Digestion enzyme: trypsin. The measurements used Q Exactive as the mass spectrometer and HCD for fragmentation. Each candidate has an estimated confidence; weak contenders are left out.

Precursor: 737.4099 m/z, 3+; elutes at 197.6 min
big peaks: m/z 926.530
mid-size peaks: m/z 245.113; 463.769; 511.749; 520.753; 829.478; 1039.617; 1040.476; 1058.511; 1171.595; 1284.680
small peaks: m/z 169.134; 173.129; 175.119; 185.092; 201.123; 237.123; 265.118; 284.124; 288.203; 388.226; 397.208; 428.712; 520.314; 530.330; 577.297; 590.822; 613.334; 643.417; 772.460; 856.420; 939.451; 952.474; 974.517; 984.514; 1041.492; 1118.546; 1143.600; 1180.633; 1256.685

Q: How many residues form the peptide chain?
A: The peptide is 20 residues long.

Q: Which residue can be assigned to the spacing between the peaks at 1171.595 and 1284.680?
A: Taking the difference yields 113.085, in agreement with leucine or isoleucine (L/I), residue mass 113.084.

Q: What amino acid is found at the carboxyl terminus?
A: Arginine, i.e. R.

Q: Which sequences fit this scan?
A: VRIEDAGDTTLLPGELIELR 99%

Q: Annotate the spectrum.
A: 175.119 [y1+], 284.124 [int(PGE)], 288.203 [y2+], 397.208 [int(LPGE)], 428.712 [b8++], 463.769 [y8++], 520.314 [y9++], 520.753 [b10-H2O++], 530.330 [y4+], 577.297 [b11-H2O++], 613.334 [b5+], 643.417 [y5+], 772.460 [y6+], 829.478 [y7+], 856.420 [b8+], 926.530 [y8+], 939.451 [b9-H2O+], 1039.617 [y9+], 1041.492 [b10-NH3+], 1058.511 [b10+], 1143.600 [a11+], 1171.595 [b11+], 1256.685 [a12+], 1284.680 [b12+]